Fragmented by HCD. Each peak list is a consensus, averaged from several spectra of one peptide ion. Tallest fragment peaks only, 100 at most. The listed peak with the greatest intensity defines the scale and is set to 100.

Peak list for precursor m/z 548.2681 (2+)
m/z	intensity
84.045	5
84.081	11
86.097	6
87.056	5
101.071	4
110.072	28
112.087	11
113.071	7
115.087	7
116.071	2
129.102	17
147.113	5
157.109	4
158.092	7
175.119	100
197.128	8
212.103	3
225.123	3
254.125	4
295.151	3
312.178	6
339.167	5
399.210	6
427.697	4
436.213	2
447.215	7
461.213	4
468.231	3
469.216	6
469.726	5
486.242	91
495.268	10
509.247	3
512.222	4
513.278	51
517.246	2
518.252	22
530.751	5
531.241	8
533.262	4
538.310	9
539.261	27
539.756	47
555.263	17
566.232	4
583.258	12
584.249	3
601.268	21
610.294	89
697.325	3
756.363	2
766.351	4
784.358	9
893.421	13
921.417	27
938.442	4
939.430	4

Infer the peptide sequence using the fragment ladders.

Converting the precursor at m/z 548.2681 (2+) to neutral mass gives 1094.522 Da.

Reading from the C-terminal end, the y series starts at water plus a proton (19.018):
y1 175.119: +156.101 = R
y2 312.178: +137.059 = H
y3 399.210: +87.032 = S
y4 486.242: +87.032 = S
y5 601.268: +115.026 = perhaps D
Taking the last y ion from MH+ leaves 494.26 = a gap that this step does not resolve

From the N-terminus, the b series, with one proton (1.007) as its origin:
b 225.123: +224.116 = a gap that this step does not resolve
b 339.167: +114.044 = N
b 495.268: +156.101 = R
b 610.294: +115.026 = perhaps D
b 697.325: +87.031 = S
b 784.358: +87.033 = S
b 921.417: +137.059 = H
Difference between MH+ less water and the last b ion: 156.10 = R

These singly charged ions give only part of the sequence: <gap 224.116>NR<gap 115.026>SSHR.

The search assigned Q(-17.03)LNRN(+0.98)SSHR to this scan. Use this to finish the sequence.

The gap of 224.116 is Q(-17.03)L, calculated 224.116.
The gap of 115.026 is N(+0.98), calculated 115.027.
Whole peptide: calculated 1094.522 Da, measured 1094.522.

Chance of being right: 0.99
Ions assigned:
a1: 84.045
immonium L/I: 86.097
immonium N: 87.056
immonium H: 110.072
immonium R-NH3: 112.087
y1-H2O: 157.109
y1-NH3: 158.092
y1: 175.119
a2: 197.128
b2: 225.123
y2-NH3: 295.151
y2: 312.178
b3: 339.167
y3: 399.210
y7-NH3++: 427.697
y7++: 436.213
b8++: 461.213
y4-H2O: 468.231
y4-NH3: 469.216
y4: 486.242
b4: 495.268
precursor-H2O++: 539.261
precursor-NH3++: 539.756
y5-H2O: 583.258
y5: 601.268
b5: 610.294
b6: 697.325
a7: 756.363
b7-H2O: 766.351
b7: 784.358
a8: 893.421
b8: 921.417